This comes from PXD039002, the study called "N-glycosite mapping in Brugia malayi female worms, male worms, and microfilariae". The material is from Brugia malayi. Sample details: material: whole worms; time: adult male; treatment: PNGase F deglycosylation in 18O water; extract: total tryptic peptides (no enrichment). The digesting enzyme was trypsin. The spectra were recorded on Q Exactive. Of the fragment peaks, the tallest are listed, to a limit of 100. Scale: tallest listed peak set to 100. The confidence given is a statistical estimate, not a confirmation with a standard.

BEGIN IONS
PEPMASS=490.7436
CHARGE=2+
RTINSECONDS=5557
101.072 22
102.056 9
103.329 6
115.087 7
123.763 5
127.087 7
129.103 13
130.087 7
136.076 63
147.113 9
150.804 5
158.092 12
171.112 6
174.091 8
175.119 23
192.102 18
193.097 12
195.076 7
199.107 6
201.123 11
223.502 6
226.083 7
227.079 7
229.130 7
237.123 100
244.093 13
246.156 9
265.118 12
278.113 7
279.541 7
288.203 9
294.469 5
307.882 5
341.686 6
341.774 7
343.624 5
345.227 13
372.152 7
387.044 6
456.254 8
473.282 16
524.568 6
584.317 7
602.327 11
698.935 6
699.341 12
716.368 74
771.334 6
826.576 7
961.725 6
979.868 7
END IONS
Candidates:
* TYNEQVAR | high, 99%
Modified residues: none | Molecular formula: C41H65N13O15 | Intensity explained: 66% | Backbone bonds with an ion: 6 of 7 | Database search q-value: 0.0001 | Observed mass: 979.473 Da | Order taken from the database: T1-Y2
Annotation: 101.072 imm(Q) | 102.056 imm(E) | 136.076 imm(Y) | 158.092 y1-17 | 171.112 internal-VA | 175.119 y1 | 226.083 internal-NE-18 | 229.130 y2-17 | 237.123 a2 | 244.093 internal-NE | 246.156 y2 | 265.118 b2 | 278.113 internal-YN | 345.227 y3 | 372.152 internal-NEQ | 456.254 y4-17 | 473.282 y4 | 584.317 y5-18 | 602.327 y5 | 699.341 y6-17 | 716.368 y6